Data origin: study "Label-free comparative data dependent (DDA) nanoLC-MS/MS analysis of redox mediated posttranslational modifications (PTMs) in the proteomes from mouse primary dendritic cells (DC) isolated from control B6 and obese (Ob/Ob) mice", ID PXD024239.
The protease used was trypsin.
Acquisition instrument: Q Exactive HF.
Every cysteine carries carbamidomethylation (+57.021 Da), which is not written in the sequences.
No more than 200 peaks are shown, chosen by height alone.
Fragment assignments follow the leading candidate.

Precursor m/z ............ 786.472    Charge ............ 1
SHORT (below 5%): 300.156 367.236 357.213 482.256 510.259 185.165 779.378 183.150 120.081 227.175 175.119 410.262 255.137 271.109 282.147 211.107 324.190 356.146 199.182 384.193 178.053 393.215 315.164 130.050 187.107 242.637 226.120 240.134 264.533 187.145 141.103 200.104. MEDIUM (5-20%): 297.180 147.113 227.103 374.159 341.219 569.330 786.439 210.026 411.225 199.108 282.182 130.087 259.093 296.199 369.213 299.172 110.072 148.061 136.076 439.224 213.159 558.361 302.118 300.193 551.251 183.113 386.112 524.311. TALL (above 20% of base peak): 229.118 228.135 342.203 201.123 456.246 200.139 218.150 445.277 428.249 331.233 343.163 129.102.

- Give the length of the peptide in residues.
  7 amino acid residues.

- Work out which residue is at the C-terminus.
  K = lysine.

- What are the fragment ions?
  y1-H2O: 129.10
y1: 147.11
int. LI-CO: 199.18
y2-H2O: 200.14
a2: 201.12
y2: 218.15
int. LI: 227.18
int. IN: 228.14
b2: 229.12
int. NLA: 299.17
y3: 331.23
int. LIN: 341.22
b3: 342.20
y4-NH3: 428.25
b4-NH3: 439.22
y4: 445.28
b4: 456.25
y5: 558.36
b5: 569.33

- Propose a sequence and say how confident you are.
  {"DLINLAK": "95%"}

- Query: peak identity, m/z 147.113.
  Ion: y1. m/z: 147.113. Corresponds to the last residue (K), charge 1+.

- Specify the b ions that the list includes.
  b2, b3, b4 and b5.

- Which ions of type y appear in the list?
  y1, y2, y3, y4 and y5.

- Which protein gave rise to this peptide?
  rRNA 2'-O-methyltransferase fibrillarin (Fbl, P35550), residues 205 to 211.